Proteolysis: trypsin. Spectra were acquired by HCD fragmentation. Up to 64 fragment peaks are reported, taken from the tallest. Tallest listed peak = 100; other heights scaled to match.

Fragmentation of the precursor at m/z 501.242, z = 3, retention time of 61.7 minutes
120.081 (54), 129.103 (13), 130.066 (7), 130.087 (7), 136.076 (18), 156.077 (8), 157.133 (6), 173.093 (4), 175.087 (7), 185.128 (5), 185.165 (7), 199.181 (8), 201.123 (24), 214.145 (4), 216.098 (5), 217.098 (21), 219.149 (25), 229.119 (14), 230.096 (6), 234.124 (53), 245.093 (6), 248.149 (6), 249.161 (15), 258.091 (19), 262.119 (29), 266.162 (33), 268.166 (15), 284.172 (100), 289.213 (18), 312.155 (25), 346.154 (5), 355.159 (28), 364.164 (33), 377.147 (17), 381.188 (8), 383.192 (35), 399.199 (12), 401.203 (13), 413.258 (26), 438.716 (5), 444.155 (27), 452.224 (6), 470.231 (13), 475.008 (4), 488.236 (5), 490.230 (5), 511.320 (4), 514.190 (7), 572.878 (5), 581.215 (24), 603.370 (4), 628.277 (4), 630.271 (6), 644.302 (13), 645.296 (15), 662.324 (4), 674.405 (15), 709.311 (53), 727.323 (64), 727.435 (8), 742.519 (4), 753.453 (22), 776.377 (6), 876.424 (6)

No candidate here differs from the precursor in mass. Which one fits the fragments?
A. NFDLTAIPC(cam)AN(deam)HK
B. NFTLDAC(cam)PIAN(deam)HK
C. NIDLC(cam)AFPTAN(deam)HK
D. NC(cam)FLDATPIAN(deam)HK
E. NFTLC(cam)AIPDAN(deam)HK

A, namely NFDLTAIPC(cam)AN(deam)HK. Counting the matched b and y ions gives 8 for A, 5 for B, 3 for C, 3 for D and 4 for E.

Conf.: 0.99
Peak identities: {"120.081": "imm(F)", "129.103": "y1-H2O+", "130.087": "y1-NH3+", "157.133": "internal AI-CO", "173.093": "internal TA", "185.128": "internal AI", "201.123": "internal DL-CO", "229.119": "internal DL", "230.096": "internal PC(cam)-CO", "234.124": "a2+", "245.093": "b2-NH3+", "258.091": "internal PC(cam)", "262.119": "b2+", "266.162": "y2-H2O+", "284.172": "y2+", "364.164": "y6++", "377.147": "b3+", "381.188": "y3-H2O+", "399.199": "y3+", "401.203": "internal DLTA", "444.155": "internal PC(cam)AN(deam)", "452.224": "y4-H2O+", "490.230": "b4+", "581.215": "internal PC(cam)AN(deam)H", "630.271": "y5+", "644.302": "b6-H2O+", "645.296": "b6-NH3+", "727.323": "y6+"}